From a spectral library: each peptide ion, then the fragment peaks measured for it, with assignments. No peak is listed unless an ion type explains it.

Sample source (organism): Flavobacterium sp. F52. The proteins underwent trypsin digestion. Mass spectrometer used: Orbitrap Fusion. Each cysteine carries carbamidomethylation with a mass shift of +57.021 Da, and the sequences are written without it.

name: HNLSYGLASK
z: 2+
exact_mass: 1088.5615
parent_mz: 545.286
peakList:
  952.507: 100  # y9
  935.489: 10  # y9-NH3
  856.431: 38  # b8
  838.465: 79  # y8
  828.438: 13  # a8
  785.393: 68  # b7
  768.354: 10  # b7-NH3
  757.393: 35  # a7
  725.380: 64  # y7
  672.309: 91  # b6
  644.311: 6  # a6
  638.347: 26  # y6
  615.285: 16  # b5
  597.274: 10  # b5-H2O
  536.777: 70  # parent-NH3^2
  536.278: 47  # parent-H2O^2
  475.284: 20  # y5
  472.236: 7  # b9^2
  452.222: 22  # b4
  434.214: 17  # b4-H2O
  421.207: 11  # internal LSYG
  418.264: 9  # y4
  365.192: 15  # b3
  347.181: 19  # b3-H2O
  308.125: 7  # internal SYG
  305.184: 30  # y3
  252.110: 34  # b2
  234.146: 24  # y2
  216.138: 11  # y2-H2O
Assignment confidence: 99%